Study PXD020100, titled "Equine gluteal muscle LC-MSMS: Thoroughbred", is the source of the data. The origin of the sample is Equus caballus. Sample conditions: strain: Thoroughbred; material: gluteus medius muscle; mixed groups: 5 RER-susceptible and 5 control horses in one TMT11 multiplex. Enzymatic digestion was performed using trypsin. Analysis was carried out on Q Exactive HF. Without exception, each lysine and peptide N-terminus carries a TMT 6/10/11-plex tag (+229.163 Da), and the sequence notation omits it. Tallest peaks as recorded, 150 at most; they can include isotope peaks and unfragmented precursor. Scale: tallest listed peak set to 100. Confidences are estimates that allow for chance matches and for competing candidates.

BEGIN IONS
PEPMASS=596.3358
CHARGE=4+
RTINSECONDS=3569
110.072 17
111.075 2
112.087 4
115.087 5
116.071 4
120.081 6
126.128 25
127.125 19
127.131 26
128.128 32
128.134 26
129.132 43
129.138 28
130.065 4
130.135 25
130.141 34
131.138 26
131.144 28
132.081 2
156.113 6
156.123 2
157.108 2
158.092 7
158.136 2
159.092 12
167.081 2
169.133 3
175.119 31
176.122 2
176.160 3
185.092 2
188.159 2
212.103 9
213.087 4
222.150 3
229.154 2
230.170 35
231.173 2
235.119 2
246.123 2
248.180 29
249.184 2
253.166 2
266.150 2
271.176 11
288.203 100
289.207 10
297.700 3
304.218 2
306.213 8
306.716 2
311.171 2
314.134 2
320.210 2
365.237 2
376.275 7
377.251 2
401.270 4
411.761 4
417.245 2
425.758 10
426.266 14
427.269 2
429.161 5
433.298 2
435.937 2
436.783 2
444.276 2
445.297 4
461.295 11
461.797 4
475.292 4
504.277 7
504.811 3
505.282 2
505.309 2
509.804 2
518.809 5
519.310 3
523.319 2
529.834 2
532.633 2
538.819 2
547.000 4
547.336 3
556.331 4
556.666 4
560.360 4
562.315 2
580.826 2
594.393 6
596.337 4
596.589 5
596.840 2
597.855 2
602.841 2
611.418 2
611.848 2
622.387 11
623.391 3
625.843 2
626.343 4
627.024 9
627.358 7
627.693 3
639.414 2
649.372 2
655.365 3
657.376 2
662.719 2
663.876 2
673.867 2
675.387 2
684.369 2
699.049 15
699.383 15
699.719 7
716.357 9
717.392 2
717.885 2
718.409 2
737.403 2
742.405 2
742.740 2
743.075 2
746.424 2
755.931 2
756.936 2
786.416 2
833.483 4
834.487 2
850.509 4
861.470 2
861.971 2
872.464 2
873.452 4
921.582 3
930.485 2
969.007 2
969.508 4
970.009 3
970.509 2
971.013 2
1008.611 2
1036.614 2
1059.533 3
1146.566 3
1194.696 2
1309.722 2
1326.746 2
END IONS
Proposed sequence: GRPVPNVSWSKPDTDLR
Confidence: 99%
Modifications: only the fixed ones
Elemental formula: C100[13C]8H174N28[15N]2O30
Precursor mass error: -3.4 ppm
Backbone bonds with an ion: 11 of 16
Protein: Titin (TTN, A0A5F5PKC5)
Organism: Equus caballus
Precursor neutral mass: 2381.314 Da
Order not shown by the fragments: G1-R2, P3-V4, P5-N6, P12-D13, T14-D15
Peaks accounted for: 288.203 is y(2); 129.132 is reporter ion; 230.170 is whole tag; 130.141 is reporter ion; 128.128 is reporter ion; 175.119 is y(1); 131.144 is reporter ion; 129.138 is reporter ion; 131.138 is reporter ion; 127.131 is reporter ion; 128.134 is reporter ion; 126.128 is reporter ion; 130.135 is reporter ion; 127.125 is reporter ion; 699.049 is b(15)(3+); 699.383 is b(15)(3+) isotope; 426.266 is b(2)-NH3; 159.092 is imm(W); 622.387 is b(4)-NH3; 271.176 is y(2)-NH3; 425.758 is b(6)(2+); 289.207 is y(2) isotope; 212.103 is internal PN; 627.024 is b(13)(3+); 716.357 is y(6); 627.358 is b(13)(3+) isotope; 504.277 is y(4); 158.092 is y(1)-NH3; 699.719 is b(15)(3+) 2nd isotope; 596.589 is precursor(4+) isotope; 429.161 is internal PDTD; 518.809 is b(8)(2+); 556.331 is b(11)(3+); 556.666 is b(11)(3+) isotope; 213.087 is internal PD; 475.292 is b(7)(2+); 112.087 is imm(R-NH3); 833.483 is b(6)-NH3; 445.297 is internal SK; 850.509 is b(6); 596.337 is precursor(4+); 623.391 is b(4)-NH3 isotope; 519.310 is b(8)(2+) isotope; 655.365 is b(10)(2+); 627.693 is b(13)(3+) 2nd isotope; 222.150 is b(2)(2+); 509.804 is b(8)-H2O(2+); 611.848 is b(9)(2+); 231.173 is whole tag isotope; 505.282 is y(4) isotope; 311.171 is internal VPN; 639.414 is b(4); 314.134 is internal PDT; 1036.614 is b(8); 427.269 is b(2)-NH3 isotope; 185.092 is internal PD-CO; 611.418 is a(4); 320.210 is b(4)(2+); 417.245 is b(6)-NH3(2+); 718.409 is internal SWSK; 872.464 is y(13)(2+); 596.840 is precursor(4+) 2nd isotope; 834.487 is b(6)-NH3 isotope; 523.319 is b(3)-NH3; 673.867 is y(9)(2+); 657.376 is internal SKPD; 176.122 is y(1) isotope; 580.826 is y(8)(2+); 1309.722 is b(10); 1008.611 is a(8); 602.841 is b(9)-H2O(2+); 157.108 is y(1)-H2O